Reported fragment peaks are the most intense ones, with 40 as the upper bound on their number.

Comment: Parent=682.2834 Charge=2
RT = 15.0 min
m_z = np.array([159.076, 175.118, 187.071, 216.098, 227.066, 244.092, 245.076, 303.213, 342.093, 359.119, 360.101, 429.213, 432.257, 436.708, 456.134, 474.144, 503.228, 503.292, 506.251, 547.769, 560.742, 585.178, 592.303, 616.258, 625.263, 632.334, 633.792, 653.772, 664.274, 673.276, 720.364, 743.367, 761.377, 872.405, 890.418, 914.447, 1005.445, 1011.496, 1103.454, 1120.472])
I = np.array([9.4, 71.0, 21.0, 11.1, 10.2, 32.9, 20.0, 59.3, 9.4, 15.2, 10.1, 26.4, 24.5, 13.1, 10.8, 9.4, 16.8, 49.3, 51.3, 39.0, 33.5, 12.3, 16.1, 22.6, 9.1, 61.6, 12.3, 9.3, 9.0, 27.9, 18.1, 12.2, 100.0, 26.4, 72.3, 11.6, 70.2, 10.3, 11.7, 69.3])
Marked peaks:
175.118 y1
303.213 y2
432.257 y3
503.292 y4
632.334 y5
761.377 y6
890.418 y7
1005.445 y8
503.228 y8(2+)
1120.472 y9
560.742 y9(2+)
625.263 y10(2+)
653.772 y11(2+)
244.092 b3
359.119 b4
474.144 b5
743.367 y6-H2O
872.405 y7-H2O
436.708 y7-H2O(2+)
1103.454 y9-NH3
616.258 y10-H2O(2+)
456.134 b5-H2O
585.178 b6-H2O
216.098 a3
673.276 parent-H2O(2+)
159.076 internal GE-CO
187.071 internal GE
227.066 internal ED-H2O
245.076 internal ED
342.093 internal EDD-H2O
360.101 internal EDD
Top candidate: GGEDDEEEAEKR
Conf.: near certain
Elemental formula: C52H82N16O27
Precursor mass error: -0.9 ppm
Precursor neutral mass: 1362.552 Da

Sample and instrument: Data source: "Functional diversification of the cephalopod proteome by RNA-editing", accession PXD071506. The study's record names Homo sapiens and Doryteuthis pealeii. Peptides were produced with trypsin as the protease. Data were collected with HCD fragmentation on Orbitrap Exploris 480.